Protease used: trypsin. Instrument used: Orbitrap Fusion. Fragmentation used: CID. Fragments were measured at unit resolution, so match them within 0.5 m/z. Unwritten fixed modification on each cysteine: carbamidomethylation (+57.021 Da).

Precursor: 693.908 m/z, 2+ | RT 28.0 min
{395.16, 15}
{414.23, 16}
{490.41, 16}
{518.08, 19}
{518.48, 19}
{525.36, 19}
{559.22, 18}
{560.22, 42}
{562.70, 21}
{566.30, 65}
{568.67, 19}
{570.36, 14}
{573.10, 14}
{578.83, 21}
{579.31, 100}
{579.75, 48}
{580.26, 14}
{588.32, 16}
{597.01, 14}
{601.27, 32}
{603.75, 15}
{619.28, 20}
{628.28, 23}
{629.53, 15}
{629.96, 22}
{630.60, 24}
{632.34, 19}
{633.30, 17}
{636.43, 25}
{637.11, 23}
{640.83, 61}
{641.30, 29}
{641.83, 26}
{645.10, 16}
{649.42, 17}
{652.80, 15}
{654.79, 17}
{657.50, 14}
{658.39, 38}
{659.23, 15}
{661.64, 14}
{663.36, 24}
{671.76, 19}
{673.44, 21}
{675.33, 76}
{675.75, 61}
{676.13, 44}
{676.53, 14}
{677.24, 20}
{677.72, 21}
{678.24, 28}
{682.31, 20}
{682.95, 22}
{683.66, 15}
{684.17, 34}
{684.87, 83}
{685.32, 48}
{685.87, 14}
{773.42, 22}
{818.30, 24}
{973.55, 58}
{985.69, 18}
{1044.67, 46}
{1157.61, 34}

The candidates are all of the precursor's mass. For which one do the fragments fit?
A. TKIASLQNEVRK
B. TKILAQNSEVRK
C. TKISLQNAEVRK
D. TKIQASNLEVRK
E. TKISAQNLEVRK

TKIASLQNEVRK, choice A.

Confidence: 98%
Peak labels: 414.23 -> b4; 579.31 -> y10^2; 684.87 -> p-H2O^2; 773.42 -> y6; 973.55 -> y8; 985.69 -> b9; 1044.67 -> y9; 1157.61 -> y10